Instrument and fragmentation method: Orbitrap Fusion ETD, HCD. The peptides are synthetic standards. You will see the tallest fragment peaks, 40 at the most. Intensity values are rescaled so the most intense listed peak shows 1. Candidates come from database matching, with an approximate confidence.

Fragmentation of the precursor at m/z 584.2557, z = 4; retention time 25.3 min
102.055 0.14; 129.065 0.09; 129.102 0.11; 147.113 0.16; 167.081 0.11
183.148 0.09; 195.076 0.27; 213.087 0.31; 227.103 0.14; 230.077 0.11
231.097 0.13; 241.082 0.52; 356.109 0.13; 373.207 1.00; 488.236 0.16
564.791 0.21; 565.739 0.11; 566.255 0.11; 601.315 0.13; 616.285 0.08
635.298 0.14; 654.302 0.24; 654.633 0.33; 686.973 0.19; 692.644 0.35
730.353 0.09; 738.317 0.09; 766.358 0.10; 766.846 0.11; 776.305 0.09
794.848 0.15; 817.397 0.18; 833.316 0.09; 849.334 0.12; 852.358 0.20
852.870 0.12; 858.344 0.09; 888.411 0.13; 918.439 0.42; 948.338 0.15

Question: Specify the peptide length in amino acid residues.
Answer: The peptide is 21 residues long.

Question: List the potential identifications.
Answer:
* EEDGGADEHEHPLTSELDPEK - very strong

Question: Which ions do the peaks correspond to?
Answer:
| m/z | ion |
|---|---|
| 147.11 | y1+ |
| 373.21 | y3+ |
| 488.24 | y4+ |
| 601.32 | y5+ |
| 730.35 | y6+ |
| 817.40 | y7+ |
| 918.44 | y8+ |
| 564.79 | y10++ |
| 766.36 | y13++ |
| 888.41 | y15++ |
| 635.30 | y17+++ |
| 654.30 | y18+++ |
| 692.64 | y19+++ |
| 129.10 | y1-H2O+ |
| 241.08 | b2-H2O+ |
| 356.11 | b3-H2O+ |
| 858.34 | b16-H2O++ |
| 102.06 | a1+ |
| 231.10 | a2+ |
| 129.07 | int GA |
| 213.09 | int DP |
| 227.10 | int PE |
| 230.08 | int DGG |
| 654.63 | y18+++ isotope |

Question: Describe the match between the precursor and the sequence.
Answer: The expected m/z is 584.2556, making the error +0.2 ppm.

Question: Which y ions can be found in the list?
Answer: y1, y3, y4, y5, y6, y7, y8, y10, y13, y15, y17, y18 and y19.

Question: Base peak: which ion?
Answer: Identity of m/z 373.207: y3+ - the last 3 residues (PEK), charge 1+.

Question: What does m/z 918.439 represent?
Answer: It is y8+ at m/z 918.439: the last 8 residues (TSELDPEK), charge 1+.